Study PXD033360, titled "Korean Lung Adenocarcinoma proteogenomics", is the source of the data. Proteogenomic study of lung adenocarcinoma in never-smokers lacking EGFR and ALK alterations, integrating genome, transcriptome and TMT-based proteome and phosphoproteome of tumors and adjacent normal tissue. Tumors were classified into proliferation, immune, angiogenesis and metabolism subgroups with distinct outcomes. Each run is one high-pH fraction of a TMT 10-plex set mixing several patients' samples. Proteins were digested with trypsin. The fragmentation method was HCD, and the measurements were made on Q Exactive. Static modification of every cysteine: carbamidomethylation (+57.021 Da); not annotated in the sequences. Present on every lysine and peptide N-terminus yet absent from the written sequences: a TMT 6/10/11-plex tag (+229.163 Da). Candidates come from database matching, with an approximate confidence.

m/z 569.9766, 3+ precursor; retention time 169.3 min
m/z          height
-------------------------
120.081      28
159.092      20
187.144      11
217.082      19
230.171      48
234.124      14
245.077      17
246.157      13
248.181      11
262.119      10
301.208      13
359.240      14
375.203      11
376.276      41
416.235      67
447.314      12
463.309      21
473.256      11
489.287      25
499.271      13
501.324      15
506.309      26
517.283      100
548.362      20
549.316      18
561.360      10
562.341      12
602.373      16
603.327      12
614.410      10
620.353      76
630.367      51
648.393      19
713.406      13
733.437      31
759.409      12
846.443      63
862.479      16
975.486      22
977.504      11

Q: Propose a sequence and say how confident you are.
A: ADTLTDEINFLRA
Est. probability: 0.99
Also possible: n/a

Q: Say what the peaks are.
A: F immonium 120.081, internal DT 217.082, tag ion 230.171, internal NF-28 234.124, internal DE 245.077, y2 246.157, internal NF 262.119, b1 301.208, y3 359.240, internal INF 375.203, b2 416.235, a3 489.287, b3-18 499.271, y4 506.309, b3 517.283, a4 602.373, y5-17 603.327, y5 620.353, b4 630.367, b5-18 713.406, y6 733.437, b6 846.443, y7 862.479, b7 975.486, y8 977.504

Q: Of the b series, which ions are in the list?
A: b1, b2, b3, b4, b6 and b7.

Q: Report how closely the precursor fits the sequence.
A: The theoretical m/z is 569.9753, which gives an error of +2.2 ppm.

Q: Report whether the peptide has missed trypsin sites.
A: Missed cleavage count: 1; located after R12.